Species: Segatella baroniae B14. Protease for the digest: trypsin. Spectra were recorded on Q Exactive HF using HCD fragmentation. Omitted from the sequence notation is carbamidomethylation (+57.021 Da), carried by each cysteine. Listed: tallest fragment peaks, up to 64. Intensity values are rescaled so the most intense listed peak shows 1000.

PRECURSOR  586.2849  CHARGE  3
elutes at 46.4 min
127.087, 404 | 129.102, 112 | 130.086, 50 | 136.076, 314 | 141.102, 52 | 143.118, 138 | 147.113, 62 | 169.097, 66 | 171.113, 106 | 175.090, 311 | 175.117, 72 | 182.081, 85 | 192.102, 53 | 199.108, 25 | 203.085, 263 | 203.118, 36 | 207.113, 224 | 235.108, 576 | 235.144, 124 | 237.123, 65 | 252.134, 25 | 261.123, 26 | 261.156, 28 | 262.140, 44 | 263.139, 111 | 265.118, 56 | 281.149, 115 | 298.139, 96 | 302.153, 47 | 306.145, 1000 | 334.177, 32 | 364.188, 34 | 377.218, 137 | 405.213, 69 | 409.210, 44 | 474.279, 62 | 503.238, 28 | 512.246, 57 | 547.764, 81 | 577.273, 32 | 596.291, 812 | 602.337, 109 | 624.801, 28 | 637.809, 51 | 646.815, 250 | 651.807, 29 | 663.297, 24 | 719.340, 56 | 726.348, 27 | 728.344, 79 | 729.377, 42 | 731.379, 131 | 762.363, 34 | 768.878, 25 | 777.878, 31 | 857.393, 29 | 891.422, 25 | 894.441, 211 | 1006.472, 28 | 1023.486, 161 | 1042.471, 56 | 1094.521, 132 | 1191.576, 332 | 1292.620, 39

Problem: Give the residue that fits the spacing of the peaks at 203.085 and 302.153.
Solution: Measured gap 99.068 versus residue mass 99.068: a match to valine (V).

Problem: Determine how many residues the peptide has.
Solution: It contains 15 residues.

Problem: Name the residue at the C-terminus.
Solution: R, that is, arginine.

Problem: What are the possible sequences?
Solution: AMVYTPAEYEQGNKR
Confidence in the match: highly likely, 90%

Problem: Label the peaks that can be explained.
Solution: {"imm. Y": 136.076, "int PA-CO": 141.102, "int PA": 169.097, "int TP-CO": 171.113, "a(2)": 175.090, "y(1)": 175.117, "int TP": 199.108, "b(2)": 203.085, "int VY-CO": 235.144, "int YT-CO": 237.123, "int VY": 263.139, "int YT": 265.118, "int PAE": 298.139, "b(3)": 302.153, "int VYT": 364.188, "y(4)": 474.279, "y(8)-H2O 2+": 503.238, "y(8) 2+": 512.246, "y(9) 2+": 547.764, "y(10) 2+": 596.291, "y(5)": 602.337, "y(11)-H2O 2+": 637.809, "y(11) 2+": 646.815, "y(12)-H2O 2+": 719.340, "y(12) 2+": 728.344, "y(6)": 731.379, "y(13)-H2O 2+": 768.878, "y(13) 2+": 777.878, "y(7)": 894.441, "y(8)": 1023.486, "y(9)": 1094.521, "y(10)": 1191.576, "y(11)": 1292.620}
Apparently also in the isolation window: KGQMSMVFDK, charge 2, m/z 585.79; its peaks: y(1) 147.113, y(2) 262.140, y(3) 409.210, b(6) 663.297, y(6) 726.348, b(7) 762.363, y(7) 857.393, y(9) 1042.471